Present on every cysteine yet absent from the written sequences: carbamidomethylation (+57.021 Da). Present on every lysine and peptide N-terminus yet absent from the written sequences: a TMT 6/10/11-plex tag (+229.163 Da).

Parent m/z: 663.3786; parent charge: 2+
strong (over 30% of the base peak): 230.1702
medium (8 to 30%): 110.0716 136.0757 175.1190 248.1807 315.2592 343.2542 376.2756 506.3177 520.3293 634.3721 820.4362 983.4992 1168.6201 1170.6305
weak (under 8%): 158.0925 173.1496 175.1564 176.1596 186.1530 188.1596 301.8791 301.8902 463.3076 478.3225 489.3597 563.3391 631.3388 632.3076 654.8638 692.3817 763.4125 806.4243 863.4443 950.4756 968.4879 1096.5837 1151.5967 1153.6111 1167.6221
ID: IYGENGSK
Reliability: near certain, 99%
Theoretical neutral mass: 1324.7393 Da
Backbone bonds with an ion: 7 of 7
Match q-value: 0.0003
Peaks accounted for:
136.0757,Imm-Y
230.1702,tag ion
315.2592,a1
343.2542,b1
376.2756,y1
463.3076,y2
478.3225,a2
506.3177,b2
520.3293,y3
563.3391,b3
634.3721,y4
654.8638,parent-NH3(2+)
692.3817,b4
763.4125,y5
806.4243,b5
820.4362,y6
863.4443,b6
950.4756,b7
983.4992,y7

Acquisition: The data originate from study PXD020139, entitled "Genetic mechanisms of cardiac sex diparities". The sample was prepared from Mus musculus. Sample conditions: material: heart; mixed conditions: sexes and strains or genotypes in one TMT set; fraction: 3. The digest was prepared with trypsin. Instrument: Q Exactive HF; fragmentation: HCD.